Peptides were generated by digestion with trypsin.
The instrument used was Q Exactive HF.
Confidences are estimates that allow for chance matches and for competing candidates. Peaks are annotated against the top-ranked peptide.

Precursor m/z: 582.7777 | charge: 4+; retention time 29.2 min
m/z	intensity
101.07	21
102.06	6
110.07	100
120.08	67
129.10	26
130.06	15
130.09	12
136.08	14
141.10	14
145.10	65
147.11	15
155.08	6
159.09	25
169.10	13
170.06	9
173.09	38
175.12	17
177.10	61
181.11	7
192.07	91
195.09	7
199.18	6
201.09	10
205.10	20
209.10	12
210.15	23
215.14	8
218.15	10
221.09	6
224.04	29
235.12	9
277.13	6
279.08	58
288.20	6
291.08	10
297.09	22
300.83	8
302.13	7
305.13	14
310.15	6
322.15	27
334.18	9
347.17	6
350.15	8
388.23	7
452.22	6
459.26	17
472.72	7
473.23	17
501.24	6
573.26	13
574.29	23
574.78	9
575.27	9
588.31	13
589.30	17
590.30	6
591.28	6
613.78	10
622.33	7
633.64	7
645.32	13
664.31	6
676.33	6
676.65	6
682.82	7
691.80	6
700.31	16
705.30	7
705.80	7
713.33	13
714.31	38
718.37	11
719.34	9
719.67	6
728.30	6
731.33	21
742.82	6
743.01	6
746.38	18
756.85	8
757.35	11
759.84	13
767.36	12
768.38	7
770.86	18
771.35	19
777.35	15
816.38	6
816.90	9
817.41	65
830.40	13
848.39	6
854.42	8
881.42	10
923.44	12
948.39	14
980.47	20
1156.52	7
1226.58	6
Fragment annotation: 110.07 [H immonium]; 145.10 [a2]; 173.09 [b2]; 129.10 [y1-18]; 159.09 [W immonium]; 101.07 [Q immonium]; 589.30 [y5]; 147.11 [y1]; 777.35 [b8-18]; 767.36 [y13^2]; 130.09 [y1-17]; 218.15 [y2]; 613.78 [y10^2]; 881.42 [y15^2]; 816.90 [y14^2]; 719.34 [y19^3]; 854.42 [y7]; 633.64 [y16^3]; 302.13 [b3]; 1226.58 [y10]; 743.01 [y20^3]; 155.08 [b2-18]; 676.33 [y18^3]; 102.06 [E immonium]
First choice: TAEAGHEVGLHAWDHQGWQAK (99%)
Elemental formula: C103H146N32O31
Calculated mass: 2327.0832 Da
Precursor error: -0.6 ppm
Share of listed intensity explained: 28%
Cleavages seen: 12 of 20
Neutral mass: 2327.082 Da
Residues the ladder does not order: A4-G5, G9-H11, A12-D14, H15-Q16, G17-Q19